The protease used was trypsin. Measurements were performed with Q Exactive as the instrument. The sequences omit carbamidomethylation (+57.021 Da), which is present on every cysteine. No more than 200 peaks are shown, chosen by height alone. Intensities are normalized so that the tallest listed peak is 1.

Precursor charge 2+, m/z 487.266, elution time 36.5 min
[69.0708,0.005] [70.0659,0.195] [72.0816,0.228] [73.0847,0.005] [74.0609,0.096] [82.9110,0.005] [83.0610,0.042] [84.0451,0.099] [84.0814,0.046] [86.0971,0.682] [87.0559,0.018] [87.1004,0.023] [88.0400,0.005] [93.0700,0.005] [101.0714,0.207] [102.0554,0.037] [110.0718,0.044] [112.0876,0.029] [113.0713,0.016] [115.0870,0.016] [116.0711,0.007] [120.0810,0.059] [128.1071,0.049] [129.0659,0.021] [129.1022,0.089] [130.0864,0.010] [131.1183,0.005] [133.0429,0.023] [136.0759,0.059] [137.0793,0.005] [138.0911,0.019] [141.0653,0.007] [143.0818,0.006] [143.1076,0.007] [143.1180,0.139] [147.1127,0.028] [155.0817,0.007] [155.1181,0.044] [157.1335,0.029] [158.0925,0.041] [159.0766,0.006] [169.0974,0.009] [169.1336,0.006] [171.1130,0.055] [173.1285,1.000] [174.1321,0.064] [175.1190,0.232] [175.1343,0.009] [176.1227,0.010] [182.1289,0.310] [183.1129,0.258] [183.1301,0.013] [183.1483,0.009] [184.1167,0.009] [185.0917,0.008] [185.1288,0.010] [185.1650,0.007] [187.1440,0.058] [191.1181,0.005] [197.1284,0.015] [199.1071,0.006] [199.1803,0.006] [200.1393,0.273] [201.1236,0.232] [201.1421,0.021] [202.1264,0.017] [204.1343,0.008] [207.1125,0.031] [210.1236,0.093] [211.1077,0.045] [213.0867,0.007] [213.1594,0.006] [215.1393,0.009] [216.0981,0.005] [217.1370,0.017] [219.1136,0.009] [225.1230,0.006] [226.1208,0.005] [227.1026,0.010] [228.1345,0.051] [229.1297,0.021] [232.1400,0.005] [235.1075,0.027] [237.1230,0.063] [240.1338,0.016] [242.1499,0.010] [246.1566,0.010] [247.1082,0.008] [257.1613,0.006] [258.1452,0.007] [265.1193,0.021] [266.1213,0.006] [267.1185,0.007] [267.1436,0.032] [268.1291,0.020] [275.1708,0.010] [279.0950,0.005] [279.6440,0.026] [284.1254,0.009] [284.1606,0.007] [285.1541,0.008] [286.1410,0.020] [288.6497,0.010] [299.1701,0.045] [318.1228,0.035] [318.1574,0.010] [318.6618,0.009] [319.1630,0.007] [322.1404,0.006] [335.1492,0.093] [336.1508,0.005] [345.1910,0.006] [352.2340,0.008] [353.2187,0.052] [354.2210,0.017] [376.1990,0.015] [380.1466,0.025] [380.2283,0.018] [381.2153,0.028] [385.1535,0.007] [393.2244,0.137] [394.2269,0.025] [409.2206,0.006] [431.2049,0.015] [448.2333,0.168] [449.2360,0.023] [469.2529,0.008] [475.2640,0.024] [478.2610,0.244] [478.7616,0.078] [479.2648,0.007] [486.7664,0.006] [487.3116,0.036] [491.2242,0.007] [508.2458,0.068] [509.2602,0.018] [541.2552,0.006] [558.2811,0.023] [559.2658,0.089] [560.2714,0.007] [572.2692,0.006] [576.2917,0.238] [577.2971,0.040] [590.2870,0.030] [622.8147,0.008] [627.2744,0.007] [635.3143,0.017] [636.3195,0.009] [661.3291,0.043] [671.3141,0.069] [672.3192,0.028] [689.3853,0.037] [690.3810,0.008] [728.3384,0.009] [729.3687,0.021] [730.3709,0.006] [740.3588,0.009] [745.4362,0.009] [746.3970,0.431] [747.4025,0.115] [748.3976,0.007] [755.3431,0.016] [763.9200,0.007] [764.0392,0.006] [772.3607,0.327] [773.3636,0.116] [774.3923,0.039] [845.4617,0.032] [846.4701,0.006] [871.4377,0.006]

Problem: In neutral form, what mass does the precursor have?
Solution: The expression (m/z − 1.00728) × 2 evaluates to 972.517 Da.

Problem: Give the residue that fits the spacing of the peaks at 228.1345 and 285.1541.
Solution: Spacing 57.0196 -> glycine (G), residue mass 57.0215.

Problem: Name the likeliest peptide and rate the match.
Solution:
  QVGLQLCR, almost certain

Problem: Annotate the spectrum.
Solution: 86.10 imm L/I | 746.40 y6 | 200.14 a2 | 478.26 p-H2O^2 | 576.29 y4 | 175.12 y1 | 72.08 imm V | 101.07 a1 | 448.23 y3 | 143.12 GL-CO internal | 747.40 y6 isotope | 84.05 imm Q-NH3 | 210.12 b2-H2O | 335.15 y2 | 559.27 y4-NH3 | 478.76 p-H2O^2 isotope | 171.11 GL internal | 228.13 b2 | 211.11 b2-NH3 | 299.17 GLQ internal | 158.09 y1-NH3 | 577.30 y4 isotope | 318.12 y2-NH3 | 267.14 b3-H2O | 845.46 y7 | 112.09 imm R-NH3 | 381.22 b4-NH3 | 87.10 imm L/I isotope | 133.04 imm C(cam) | 449.24 y3 isotope | 558.28 y4-H2O | 729.37 y6-NH3 | 201.14 a2 isotope | 268.13 b3-NH3 | 380.23 b4-H2O | 431.20 y3-NH3 | 288.65 y4^2 | 242.15 LQ internal | 176.12 y1 isotope | 285.15 b3 | 560.27 y4-NH3 isotope | 479.26 p-H2O^2 2nd isotope | 257.16 a3 | 846.47 y7 isotope | 345.19 y5^2 | 730.37 y6-NH3 isotope | 336.15 y2 isotope | 73.08 imm V isotope

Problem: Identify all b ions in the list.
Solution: b2 and b3.

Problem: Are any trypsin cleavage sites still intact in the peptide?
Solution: It has none.

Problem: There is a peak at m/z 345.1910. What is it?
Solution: The peak at m/z 345.1910 is y5^2: the last 5 residues (LQLCR), charge 2+.

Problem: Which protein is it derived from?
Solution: Isochorismatase family protein (MXAN_2947, Q1D866), residues 143 to 150.